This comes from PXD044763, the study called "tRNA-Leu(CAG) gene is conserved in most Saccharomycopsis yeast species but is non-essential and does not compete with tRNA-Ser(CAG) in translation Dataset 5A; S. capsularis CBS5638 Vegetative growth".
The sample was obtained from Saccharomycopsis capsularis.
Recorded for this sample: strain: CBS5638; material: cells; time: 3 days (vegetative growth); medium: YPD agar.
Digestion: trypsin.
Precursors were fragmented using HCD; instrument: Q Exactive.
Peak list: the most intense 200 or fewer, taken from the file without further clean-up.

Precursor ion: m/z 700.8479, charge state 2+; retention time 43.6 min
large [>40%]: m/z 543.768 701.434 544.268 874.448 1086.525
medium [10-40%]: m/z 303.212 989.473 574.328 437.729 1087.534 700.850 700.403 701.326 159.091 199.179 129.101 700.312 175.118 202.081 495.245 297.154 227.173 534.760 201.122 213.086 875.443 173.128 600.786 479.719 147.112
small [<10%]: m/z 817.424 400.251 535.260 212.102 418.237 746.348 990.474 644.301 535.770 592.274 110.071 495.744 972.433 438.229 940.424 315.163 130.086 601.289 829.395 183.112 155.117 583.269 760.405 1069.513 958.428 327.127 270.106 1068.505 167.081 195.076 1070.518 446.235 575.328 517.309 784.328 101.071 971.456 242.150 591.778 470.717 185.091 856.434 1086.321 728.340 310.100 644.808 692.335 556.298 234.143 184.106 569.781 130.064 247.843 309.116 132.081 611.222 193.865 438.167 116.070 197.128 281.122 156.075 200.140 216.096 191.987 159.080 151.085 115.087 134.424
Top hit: LSNPN[+0.9840]GGWGVDRK
Match confidence: 0.99
Lower-ranked matches: -
Modifications: deamidation on N5
Elemental formula: C60H93N19O20
Precursor error: -2.3 ppm
Cleavages seen: 12 of 12
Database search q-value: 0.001
From protein: Ribosomal 60S subunit protein L7A (DASC09_000330, A0AAV5QD89)
Residues the ladder does not order: none
Marked peaks: {"129.101": "y1-H2O", "130.086": "y1-NH3", "147.112": "y1", "159.091": "imm W", "173.128": "a2", "183.112": "b2-H2O", "184.106": "int. NP-CO", "185.091": "int. PN[+0.9840]-CO", "201.122": "b2", "202.081": "int. SN", "212.102": "int. NP", "213.086": "int. PN[+0.9840]", "270.106": "int. PN[+0.9840]G", "297.154": "b3-H2O", "303.212": "y2", "315.163": "b3", "327.127": "int. NPN[+0.9840]", "418.237": "y3", "437.729": "y8++", "438.229": "y8++ M+1", "495.245": "y9++", "495.744": "y9++ M+1", "517.309": "y4", "534.760": "y10-H2O++", "535.260": "y10-H2O++ M+1", "543.768": "y10++", "544.268": "y10++ M+1", "574.328": "y5", "575.328": "y5 M+1", "591.778": "y11-H2O++", "592.274": "y11-NH3++", "600.786": "y11++", "601.289": "y11++ M+1", "644.301": "y12++", "644.808": "y12++ M+1", "692.335": "p-NH3++", "700.850": "p++", "760.405": "y6", "817.424": "y7", "856.434": "y8-H2O", "874.448": "y8", "971.456": "y9-H2O", "972.433": "y9-NH3", "989.473": "y9", "990.474": "y9 M+1", "1068.505": "y10-H2O", "1069.513": "y10-NH3", "1070.518": "y10-NH3 M+1", "1086.525": "y10", "1087.534": "y10 M+1"}